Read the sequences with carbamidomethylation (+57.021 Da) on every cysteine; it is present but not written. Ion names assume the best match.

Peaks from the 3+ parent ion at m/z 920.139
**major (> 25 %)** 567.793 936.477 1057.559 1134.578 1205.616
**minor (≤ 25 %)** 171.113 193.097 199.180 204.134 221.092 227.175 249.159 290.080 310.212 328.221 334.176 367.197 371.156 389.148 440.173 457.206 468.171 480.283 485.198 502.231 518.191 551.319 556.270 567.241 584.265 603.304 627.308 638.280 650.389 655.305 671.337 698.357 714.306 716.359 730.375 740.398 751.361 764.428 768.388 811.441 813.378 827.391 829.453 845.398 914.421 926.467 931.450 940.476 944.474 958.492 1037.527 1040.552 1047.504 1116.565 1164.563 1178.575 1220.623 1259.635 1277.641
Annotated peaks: 204.134 -> y2; 367.197 -> y3; 480.283 -> y4; 551.319 -> y5; 650.389 -> y6; 764.428 -> y7; 936.477 -> y9; 1037.527 -> y10; 1134.578 -> y11; 567.793 -> y11++; 1205.616 -> y12; 227.175 -> b2; 328.221 -> b3; 730.375 -> b6; 829.453 -> b7; 958.492 -> b8; 1057.559 -> b9; 1220.623 -> b10; 1277.641 -> b11; 1116.565 -> y11-H2O; 310.212 -> b3-H2O; 811.441 -> b7-H2O; 940.476 -> b8-H2O; 1259.635 -> b11-H2O; 199.180 -> a2; 171.113 -> internal-VA; 193.097 -> internal-YG-CO; 221.092 -> internal-YG; 290.080 -> internal-CE; 334.176 -> internal-GYL; 371.156 -> internal-PTGD; 389.148 -> internal-CEV; 485.198 -> internal-PTGDN; 502.231 -> internal-LCEV; 518.191 -> internal-CEVE; 584.265 -> internal-PTGDNV
Likeliest peptide: LLTLCEVEVYGYLAPTGDNVALYGK
Estimated confidence: 0.99
Calculated mass: 2757.3935 Da | Intensity explained: 72% | Cleavages seen: 18 of 24 | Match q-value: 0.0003 | Measured neutral mass: 2757.395 Da | Residues the ladder does not order: L4-E6, Y12-L13, G17-D18, G24-K25

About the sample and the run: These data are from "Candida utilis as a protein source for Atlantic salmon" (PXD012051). Origin (species): Salmo salar. The sample: material: blood plasma. The proteins had been digested by trypsin. Measurements were performed with Q Exactive as the instrument.